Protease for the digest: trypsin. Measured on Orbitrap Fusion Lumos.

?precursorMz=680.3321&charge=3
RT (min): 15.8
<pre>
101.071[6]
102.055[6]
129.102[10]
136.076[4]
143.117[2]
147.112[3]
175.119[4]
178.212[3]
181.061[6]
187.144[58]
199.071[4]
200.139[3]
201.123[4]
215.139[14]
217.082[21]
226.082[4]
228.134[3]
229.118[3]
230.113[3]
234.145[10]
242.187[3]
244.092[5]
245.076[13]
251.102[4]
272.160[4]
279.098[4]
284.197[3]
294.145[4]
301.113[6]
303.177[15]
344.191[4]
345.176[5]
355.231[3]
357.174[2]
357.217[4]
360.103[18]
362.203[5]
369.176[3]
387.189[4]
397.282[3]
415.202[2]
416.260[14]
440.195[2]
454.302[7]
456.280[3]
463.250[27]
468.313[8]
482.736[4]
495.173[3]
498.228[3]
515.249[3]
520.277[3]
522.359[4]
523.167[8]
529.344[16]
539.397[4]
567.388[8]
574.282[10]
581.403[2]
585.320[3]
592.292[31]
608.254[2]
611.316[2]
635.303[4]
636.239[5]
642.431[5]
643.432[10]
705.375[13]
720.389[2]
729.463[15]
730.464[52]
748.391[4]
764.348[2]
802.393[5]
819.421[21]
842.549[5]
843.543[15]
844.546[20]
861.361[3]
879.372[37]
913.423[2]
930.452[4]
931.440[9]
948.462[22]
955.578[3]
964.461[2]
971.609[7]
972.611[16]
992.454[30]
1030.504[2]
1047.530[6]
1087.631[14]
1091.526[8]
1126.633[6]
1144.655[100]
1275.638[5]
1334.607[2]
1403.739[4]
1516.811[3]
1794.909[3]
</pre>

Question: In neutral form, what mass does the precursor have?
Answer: 2037.974 Da. Working: subtract the proton mass 1.00728 from the m/z, then multiply by 3.

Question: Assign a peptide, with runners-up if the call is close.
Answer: DEDYLKDIVENLETQSK - high, 99%

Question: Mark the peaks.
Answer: y1 +K at 147.112 | y2 +S at 234.145 | y3 +Q at 362.203 | y4 +T at 463.250 | y5 +E at 592.292 | y6 +L at 705.375 | y7 +N at 819.421 | y8 +E at 948.462 | y9 +V at 1047.530 | y11 +DI at 1275.638 | y12 +K at 1403.739 | y13 +L at 1516.811 | y15 +DY at 1794.909 | b2 +DE at 245.076 | b3 +D at 360.103 | b4 +Y at 523.167 | b6 +LK at 764.348 | b7 +D at 879.372 | b8 +I at 992.454 | b9 +V at 1091.526 | b11 +EN at 1334.607 | y1-H2O at 129.102 | y3-H2O at 344.191 | y3-NH3 at 345.176 | y5-H2O at 574.282 | y7-NH3 at 802.393 | y8-H2O at 930.452 | y8-NH3 at 931.440 | y9-NH3 at 1030.504 | b7-H2O at 861.361 | a2 at 217.082 | a4 at 495.173 | a8 at 964.461 | internal-ENL at 357.174 | internal-KDIV at 456.280 | internal-DYLK at 520.277 | immonium Q at 101.071 | immonium E at 102.055 | immonium Y at 136.076

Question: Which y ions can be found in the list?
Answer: y1, y2, y3, y4, y5, y6, y7, y8, y9, y11, y12, y13 and y15.

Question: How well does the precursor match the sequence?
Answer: With a calculated m/z of 680.3320, the error comes to +0.1 ppm.

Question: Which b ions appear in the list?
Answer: b2, b3, b4, b6, b7, b8, b9 and b11.